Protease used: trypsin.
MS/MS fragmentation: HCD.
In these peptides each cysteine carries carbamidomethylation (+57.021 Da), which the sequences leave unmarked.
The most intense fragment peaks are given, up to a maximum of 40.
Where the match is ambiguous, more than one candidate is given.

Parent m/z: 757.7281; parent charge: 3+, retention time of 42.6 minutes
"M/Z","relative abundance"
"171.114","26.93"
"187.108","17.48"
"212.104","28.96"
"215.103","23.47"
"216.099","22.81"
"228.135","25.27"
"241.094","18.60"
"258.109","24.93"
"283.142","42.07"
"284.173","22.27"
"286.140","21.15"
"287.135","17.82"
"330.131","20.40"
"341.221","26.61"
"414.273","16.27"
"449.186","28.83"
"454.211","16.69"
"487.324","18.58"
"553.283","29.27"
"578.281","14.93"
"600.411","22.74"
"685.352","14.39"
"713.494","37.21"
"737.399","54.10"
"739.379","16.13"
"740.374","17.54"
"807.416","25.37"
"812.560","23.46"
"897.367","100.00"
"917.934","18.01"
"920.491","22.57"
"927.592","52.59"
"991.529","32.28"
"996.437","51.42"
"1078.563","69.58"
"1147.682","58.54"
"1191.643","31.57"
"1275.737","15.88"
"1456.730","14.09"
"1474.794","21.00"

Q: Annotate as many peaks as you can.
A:
* 487.32 = y4
* 600.41 = y5
* 713.49 = y6
* 812.56 = y7
* 927.59 = y8
* 1147.68 = y10
* 1275.74 = y11
* 216.10 = b2
* 454.21 = b4
* 553.28 = b5
* 897.37 = b8
* 449.19 = b8 2+
* 996.44 = b9
* 187.11 = internal DV-CO
* 215.10 = internal DV
* 228.14 = internal VQ
* 330.13 = internal DDV
* 341.22 = internal LLN

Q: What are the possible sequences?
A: TNTHVNDDVQGYDVLLNLLK - 0.99

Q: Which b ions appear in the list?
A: b2, b4, b5, b8 and b9.

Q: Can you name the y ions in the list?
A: y4, y5, y6, y7, y8, y10 and y11.